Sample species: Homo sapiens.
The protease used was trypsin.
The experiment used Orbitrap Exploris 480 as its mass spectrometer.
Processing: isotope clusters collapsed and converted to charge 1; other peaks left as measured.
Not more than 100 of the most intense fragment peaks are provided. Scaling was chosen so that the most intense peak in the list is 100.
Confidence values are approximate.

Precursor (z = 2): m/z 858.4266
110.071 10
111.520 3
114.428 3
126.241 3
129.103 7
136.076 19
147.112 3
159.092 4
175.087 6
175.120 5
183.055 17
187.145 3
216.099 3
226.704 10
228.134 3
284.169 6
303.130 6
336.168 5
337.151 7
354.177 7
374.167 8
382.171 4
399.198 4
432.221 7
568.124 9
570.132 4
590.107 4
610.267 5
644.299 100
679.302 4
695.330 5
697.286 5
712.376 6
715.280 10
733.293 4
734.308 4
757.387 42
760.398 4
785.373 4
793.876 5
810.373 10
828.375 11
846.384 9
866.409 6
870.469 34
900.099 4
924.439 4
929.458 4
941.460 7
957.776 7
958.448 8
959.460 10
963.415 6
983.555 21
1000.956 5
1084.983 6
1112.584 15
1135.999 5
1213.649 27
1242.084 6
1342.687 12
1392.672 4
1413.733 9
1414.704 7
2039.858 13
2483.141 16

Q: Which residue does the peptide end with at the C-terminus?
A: Arginine (R).

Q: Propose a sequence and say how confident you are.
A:
#1 SSQAETELLIPDEAGR, almost certain

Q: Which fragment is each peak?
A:
- 175.120: y_1
- 432.221: y_4
- 644.299: y_6
- 757.387: y_7
- 870.469: y_8
- 983.555: y_9
- 1112.584: y_10
- 1213.649: y_11
- 1342.687: y_12
- 1413.733: y_13
- 303.130: b_3
- 374.167: b_4
- 733.293: b_7
- 846.384: b_8
- 959.460: b_9
- 828.375: b_8-H2O
- 941.460: b_9-H2O
- 216.099: internal SQ